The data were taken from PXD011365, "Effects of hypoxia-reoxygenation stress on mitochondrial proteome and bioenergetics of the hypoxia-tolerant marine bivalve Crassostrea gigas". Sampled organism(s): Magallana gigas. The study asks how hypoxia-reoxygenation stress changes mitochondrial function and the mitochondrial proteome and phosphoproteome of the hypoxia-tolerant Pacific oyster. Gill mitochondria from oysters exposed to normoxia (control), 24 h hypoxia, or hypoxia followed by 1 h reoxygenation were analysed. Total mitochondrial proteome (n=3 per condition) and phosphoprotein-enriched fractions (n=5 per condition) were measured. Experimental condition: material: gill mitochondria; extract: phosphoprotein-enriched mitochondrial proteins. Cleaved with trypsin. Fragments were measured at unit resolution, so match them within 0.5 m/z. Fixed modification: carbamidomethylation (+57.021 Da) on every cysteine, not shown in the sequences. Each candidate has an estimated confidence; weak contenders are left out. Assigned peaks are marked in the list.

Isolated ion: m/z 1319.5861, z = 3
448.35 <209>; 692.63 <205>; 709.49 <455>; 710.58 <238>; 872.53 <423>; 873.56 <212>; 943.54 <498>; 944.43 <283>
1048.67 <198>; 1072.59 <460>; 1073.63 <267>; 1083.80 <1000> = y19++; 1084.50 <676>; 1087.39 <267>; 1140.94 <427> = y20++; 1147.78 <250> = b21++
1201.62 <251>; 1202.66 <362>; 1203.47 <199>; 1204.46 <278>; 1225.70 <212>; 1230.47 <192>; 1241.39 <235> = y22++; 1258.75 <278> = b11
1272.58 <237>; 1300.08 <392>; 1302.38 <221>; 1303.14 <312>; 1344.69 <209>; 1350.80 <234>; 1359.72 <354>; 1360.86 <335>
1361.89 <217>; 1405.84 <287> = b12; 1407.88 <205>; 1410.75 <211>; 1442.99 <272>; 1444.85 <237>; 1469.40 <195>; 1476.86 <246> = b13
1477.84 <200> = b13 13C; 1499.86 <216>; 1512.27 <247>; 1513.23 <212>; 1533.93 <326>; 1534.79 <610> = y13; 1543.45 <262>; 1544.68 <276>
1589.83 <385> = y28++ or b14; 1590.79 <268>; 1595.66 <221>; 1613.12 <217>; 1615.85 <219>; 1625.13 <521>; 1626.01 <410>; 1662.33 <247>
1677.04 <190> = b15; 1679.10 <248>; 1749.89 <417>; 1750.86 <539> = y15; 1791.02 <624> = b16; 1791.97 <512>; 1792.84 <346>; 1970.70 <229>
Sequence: DMAAFNERPIIFALSNPTSMSECSAEEAYN[Deamidated]FSEAR
Est. probability: 40%
Neutral mass: 3955.736 Da